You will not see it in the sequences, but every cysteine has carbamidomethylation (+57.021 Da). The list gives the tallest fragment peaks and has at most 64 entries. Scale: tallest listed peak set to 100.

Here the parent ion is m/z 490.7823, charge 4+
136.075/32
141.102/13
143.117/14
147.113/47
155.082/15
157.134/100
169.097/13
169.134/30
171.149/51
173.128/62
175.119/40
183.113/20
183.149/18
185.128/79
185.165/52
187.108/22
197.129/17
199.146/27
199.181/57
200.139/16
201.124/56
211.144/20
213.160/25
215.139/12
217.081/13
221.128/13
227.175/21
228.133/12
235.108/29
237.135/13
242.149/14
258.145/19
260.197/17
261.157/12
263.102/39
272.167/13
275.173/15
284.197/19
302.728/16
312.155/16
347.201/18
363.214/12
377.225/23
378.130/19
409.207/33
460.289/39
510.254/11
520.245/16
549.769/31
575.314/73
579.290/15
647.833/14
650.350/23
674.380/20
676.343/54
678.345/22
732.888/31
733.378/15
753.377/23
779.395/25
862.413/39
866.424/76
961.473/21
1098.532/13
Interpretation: ALVVLLGPVHVSSFHEQK
Chance of being right: 0.99
Molecular formula: C91H146N24O24; Monoisotopic mass: 1959.0942 Da; Mass error: +3.0 ppm; Matched intensity: 27%; Species: Caenorhabditis elegans; Residues the ladder does not order: A1-L2, V4-L5, P8-V9, S12-E16
Assignments:
ion	m/z
y1+	147.11
y2+	275.17
y7+	862.41
y8+	961.47
y9+	1098.53
y9++	549.77
y11++	647.83
y12++	676.34
y13++	732.89
b2+	185.13
b3+	284.20
y2-NH3+	258.15
a2+	157.13
Likely also present: VPTPDVSVVDLTAR (3+, m/z 490.27): y1+ 175.12, b2+ 197.13, y3+ 347.20, y4+ 460.29, b5+ 510.25, y5+ 575.31, y6+ 674.38

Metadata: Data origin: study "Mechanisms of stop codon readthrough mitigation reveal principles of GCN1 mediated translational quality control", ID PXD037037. The study covers Caenorhabditis elegans and Homo sapiens. Enzyme used for proteolysis: trypsin. Fragmentation was carried out by HCD, with Q Exactive HF as the instrument.